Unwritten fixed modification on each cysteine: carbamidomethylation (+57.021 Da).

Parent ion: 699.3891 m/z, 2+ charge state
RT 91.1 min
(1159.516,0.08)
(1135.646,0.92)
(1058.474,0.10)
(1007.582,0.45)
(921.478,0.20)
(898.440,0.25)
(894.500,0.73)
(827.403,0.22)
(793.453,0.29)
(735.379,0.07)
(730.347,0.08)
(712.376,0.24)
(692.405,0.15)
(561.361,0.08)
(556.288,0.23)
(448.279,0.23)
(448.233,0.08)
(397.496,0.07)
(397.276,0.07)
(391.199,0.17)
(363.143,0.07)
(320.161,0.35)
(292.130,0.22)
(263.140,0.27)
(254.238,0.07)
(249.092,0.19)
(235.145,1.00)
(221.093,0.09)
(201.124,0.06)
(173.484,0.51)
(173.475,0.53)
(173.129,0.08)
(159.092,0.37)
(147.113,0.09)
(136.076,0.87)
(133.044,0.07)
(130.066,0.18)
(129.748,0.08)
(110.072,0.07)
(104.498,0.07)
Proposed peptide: VYGALTTMLTTVK
Match confidence: 99%
Close rivals: none found
Chemical formula: C63H108N14O19S; Calculated monoisotopic mass: 1396.7636 Da; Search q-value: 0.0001; Protein match: Argininosuccinate lyase (argH, Q72D36); Taxon: Nitratidesulfovibrio vulgaris; Order not shown by the fragments: V1-Y2, T10-V12
Fragment ions: 136.08 [immonium Y], 147.11 [y1+], 173.13 [int TV-CO], 201.12 [int TV], 221.09 [int YG], 235.15 [a2+], 263.14 [b2+], 292.13 [int YGA], 320.16 [b3+], 391.20 [b4+], 448.28 [y4+], 561.36 [y5+], 692.41 [y6+], 793.45 [y7+], 894.50 [y8+], 1007.58 [y9+], 1135.65 [y11+]
Another precursor seems to contribute: M[Oxidation]TTVEGLWTCADGVGASGHK, charge 3, m/z 698.32; its peaks: 249.09 [b2+], 556.29 [y6+], 712.38 [y8+], 827.40 [y9+], 898.44 [y10+], 1058.47 [y11+], 1159.52 [y12+]

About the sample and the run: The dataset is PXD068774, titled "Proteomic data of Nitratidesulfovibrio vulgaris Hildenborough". The specimen is from Nitratidesulfovibrio vulgaris str. Hildenborough. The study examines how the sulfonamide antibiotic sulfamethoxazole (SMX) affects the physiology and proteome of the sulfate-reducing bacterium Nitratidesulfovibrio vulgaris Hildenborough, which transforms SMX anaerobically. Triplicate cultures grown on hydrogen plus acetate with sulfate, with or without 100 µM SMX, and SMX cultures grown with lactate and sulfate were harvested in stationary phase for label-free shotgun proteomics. The proteins underwent trypsin digestion. Data were collected with HCD fragmentation on Orbitrap Fusion.